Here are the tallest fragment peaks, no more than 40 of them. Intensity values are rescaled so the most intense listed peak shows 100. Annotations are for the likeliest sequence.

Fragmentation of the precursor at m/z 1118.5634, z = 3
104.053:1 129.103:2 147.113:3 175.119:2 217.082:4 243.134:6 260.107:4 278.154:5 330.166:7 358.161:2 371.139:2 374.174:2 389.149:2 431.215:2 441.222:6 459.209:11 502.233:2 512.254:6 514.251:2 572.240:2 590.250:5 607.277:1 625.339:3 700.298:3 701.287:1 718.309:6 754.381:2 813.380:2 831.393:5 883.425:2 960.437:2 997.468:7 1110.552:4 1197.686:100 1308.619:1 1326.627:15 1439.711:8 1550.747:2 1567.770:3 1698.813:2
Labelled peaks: 147.113 = y1 | 278.154 = y2 | 441.222 = y3 | 512.254 = y4 | 625.339 = y5 | 754.381 = y6 | 883.425 = y7 | 997.468 = y8 | 1110.552 = y9 | 1326.627 = y11 | 1439.711 = y12 | 1567.770 = y13 | 1698.813 = y14 | 129.103 = y1-H2O | 1308.619 = y11-H2O | 1550.747 = y13-NH3 | 217.082 = int(TD) | 243.134 = int(EL) | 260.107 = int(MQ) | 330.166 = int(TDL) | 358.161 = int(LDE) | 371.139 = int(EMQ-H2O) | 374.174 = int(LEM) | 389.149 = int(EMQ) | 459.209 = int(DELT) | 502.233 = int(LEMQ) | 104.053 = imm. M
Top candidate: RVLDELTLTRTDLEMQIESLNEELAYMK (prob. 0.90)
PTMs: none; Molecular formula: C144H241N37O50S2; Monoisotopic mass: 3352.6894 Da; Mass error: -6.3 ppm; Source protein: Keratin, type I cytoskeletal 12 (KRT12, Q99456); Residues: 237-264; Precursor neutral mass: 3352.668 Da; Order not fixed by the main ion series: R1-E14, E18-S19

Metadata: Species of origin: Homo sapiens. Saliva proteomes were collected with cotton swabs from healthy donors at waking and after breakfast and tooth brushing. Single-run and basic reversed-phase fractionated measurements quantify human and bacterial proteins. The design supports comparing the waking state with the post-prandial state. Experimental condition: material: saliva; clinical group: healthy; fraction: 3. Protease used: trypsin. The peptide ions were fragmented by HCD.